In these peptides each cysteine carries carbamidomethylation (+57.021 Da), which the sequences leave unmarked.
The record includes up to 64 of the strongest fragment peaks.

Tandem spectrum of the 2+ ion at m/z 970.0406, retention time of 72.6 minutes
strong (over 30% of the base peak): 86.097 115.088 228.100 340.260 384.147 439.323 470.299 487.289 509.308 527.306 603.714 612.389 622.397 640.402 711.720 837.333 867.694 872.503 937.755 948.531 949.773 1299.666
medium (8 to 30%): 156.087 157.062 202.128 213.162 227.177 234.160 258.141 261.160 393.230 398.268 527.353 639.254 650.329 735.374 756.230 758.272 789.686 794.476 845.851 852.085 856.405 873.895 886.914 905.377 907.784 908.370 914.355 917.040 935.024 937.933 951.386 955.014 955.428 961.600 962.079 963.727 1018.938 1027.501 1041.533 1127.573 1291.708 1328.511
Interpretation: LLLVGDAAGQM(ox)QAQGPIIK (tentative)
Neutral mass: 1938.067 Da
Peak labels: 86.10 is L/I immonium; 439.32 is b4; 340.26 is b3; 527.35 is y5; 227.18 is b2

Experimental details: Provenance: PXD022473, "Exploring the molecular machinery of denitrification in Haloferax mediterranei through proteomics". The sample originates from Haloferax mediterranei ATCC 33500. Protease for the digest: trypsin. Fragment ions were generated by CID.